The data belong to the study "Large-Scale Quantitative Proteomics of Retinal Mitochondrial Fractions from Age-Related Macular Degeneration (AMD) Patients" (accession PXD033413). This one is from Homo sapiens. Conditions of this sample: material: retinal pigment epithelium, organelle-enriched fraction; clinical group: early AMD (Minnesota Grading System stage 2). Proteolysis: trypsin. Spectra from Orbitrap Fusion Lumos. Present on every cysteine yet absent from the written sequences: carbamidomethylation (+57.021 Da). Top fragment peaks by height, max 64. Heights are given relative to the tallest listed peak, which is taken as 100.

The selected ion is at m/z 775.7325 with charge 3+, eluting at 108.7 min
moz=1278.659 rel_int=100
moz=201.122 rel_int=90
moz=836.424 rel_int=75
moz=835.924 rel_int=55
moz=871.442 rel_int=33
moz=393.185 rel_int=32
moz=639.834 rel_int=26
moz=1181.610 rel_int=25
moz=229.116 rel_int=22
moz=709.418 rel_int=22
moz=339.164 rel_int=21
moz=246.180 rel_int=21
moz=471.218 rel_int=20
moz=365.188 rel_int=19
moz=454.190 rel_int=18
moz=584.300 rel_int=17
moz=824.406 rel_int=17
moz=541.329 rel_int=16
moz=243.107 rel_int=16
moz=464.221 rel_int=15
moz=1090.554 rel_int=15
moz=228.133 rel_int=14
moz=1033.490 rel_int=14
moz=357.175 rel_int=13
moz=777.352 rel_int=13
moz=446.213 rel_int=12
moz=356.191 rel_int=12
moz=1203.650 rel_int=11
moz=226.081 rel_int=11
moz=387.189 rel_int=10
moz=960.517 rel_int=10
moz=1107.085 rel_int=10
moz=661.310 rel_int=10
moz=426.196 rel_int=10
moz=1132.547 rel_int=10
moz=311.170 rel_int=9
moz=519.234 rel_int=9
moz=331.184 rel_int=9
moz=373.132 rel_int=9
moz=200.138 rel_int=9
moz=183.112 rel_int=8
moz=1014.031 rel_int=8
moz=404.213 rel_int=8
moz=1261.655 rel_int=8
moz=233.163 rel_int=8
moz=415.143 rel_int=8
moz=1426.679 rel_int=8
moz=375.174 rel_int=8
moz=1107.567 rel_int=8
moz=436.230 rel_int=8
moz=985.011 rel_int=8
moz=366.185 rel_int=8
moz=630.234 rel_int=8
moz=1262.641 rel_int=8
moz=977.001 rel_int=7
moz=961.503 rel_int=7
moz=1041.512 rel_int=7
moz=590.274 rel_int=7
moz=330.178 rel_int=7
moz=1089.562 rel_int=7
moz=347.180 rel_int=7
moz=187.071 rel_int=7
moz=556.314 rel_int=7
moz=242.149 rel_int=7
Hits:
1. DLQNLAPGTHPPFITFNSEVK 90%
Modified residues: none | Molecular formula: C106H161N27O32 | Mass error: -1.9 ppm | Explained intensity: 61% | Backbone bonds with an ion: 9 of 20 | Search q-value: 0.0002 | Protein: Chloride intracellular channel protein 4 (CLIC4, Q9Y696) | Position in protein: 65-85 | Order not fixed by the main ion series: D1-L2, P7-H10, P12-I14, T15-E19, V20-K21
Assigned peaks: 200.14: int(NL-28) | 201.12: a2 | 228.13: int(NL) | 229.12: b2 | 242.15: int(LQ) | 243.11: int(QN) | 246.18: y2 | 339.16: b3-18 | 356.19: int(LQN) | 357.18: b3 | 393.19: int(PGTH) | 454.19: b4-17 | 471.22: b4 | 584.30: b5 | 639.83: y11^2 | 824.41: y7 | 835.92: y15^2 | 836.42: y15^2+i | 871.44: y16^2 | 985.01: y18^2 | 1181.61: y10 | 1278.66: y11